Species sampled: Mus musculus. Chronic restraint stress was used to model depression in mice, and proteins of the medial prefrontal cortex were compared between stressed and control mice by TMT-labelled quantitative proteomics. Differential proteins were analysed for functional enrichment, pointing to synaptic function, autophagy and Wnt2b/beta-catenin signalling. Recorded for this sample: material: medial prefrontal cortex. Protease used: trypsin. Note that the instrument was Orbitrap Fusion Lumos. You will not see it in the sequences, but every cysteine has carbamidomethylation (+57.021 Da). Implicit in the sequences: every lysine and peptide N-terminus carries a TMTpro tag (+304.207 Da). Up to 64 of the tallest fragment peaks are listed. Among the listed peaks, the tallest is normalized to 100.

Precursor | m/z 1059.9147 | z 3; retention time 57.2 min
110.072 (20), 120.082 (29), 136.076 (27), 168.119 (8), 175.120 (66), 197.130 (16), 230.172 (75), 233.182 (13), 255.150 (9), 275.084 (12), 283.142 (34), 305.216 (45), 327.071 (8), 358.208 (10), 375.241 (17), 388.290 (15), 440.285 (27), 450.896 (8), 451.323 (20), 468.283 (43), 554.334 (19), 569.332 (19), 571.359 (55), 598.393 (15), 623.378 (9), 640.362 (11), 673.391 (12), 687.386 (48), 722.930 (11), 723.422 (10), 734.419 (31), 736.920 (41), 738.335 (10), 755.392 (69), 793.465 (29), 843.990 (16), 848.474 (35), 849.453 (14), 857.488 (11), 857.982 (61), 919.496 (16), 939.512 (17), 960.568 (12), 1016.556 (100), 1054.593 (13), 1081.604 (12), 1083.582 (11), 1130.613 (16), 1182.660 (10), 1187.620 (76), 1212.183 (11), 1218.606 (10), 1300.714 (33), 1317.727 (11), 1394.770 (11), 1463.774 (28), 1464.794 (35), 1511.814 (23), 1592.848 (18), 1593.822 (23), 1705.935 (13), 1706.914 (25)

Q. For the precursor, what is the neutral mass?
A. 3176.722 Da, where the mass equals 3 times (m/z − 1.00728).

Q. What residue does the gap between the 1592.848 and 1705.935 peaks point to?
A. Between the peaks lies a gap of 113.087, matching leucine or isoleucine (L/I), for which the residue mass is 113.084.

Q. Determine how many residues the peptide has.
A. Length: 23 residues.

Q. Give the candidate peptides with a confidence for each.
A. YTADGKEVLEYLGNPANYPVSIR
Probability correct: 99%

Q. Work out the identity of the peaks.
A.
y1: 175.120
y3: 375.241
y5: 571.359
y6: 734.419
y7: 848.474
y8: 919.496
y9: 1016.556
y10: 1130.613
y11: 1187.620
y12: 1300.714
y13: 1463.774
y14: 1592.848
y15: 1705.935
y19^2: 1212.183
b1: 468.283
b2: 569.332
b3: 640.362
b4: 755.392
b7^2: 687.386
b8^2: 736.920
b9^2: 793.465
b10^2: 857.982
b11^2: 939.512
b14^2: 1081.604
y3-NH3: 358.208
y5-NH3: 554.334
b10-NH3^2: 849.453
a1: 440.285
PV internal: 197.130
NPA internal: 283.142
imm Y: 136.076
intact tag: 305.216

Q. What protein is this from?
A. Trafficking protein particle complex subunit 4 (Trappc4, Q9ES56), residues 75 to 97.

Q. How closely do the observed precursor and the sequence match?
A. The calculated m/z equals 1059.9074; accordingly, the error equals +6.9 ppm.

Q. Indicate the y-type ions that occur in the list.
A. y1, y3, y5, y6, y7, y8, y9, y10, y11, y12, y13, y14, y15 and y19.